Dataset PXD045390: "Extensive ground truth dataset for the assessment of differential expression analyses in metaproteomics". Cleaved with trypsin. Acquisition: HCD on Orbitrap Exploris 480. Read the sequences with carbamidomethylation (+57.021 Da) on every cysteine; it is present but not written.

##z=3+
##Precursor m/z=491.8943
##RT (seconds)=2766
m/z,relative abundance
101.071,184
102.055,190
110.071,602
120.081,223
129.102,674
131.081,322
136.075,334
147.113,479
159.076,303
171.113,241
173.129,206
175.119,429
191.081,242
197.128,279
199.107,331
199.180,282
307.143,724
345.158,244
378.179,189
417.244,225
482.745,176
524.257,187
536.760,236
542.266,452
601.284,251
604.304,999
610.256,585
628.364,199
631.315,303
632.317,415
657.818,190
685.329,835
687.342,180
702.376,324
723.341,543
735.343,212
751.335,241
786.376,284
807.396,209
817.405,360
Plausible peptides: {"DAHSAQLM[+15.9949]ISNDR": "highly likely, 90%"}
Intensity explained: 29%
Cleavages seen: 4 of 12
Order not fixed by the main ion series: D1-Q6, I9-D12
Marked peaks: 175.12 [y1] | 604.30 [y5] | 751.34 [y6] | 610.26 [b6] | 723.34 [b7] | 687.34 [y6-CH4SO] | 159.08 [a2] | 101.07 [immonium Q] | 110.07 [immonium H]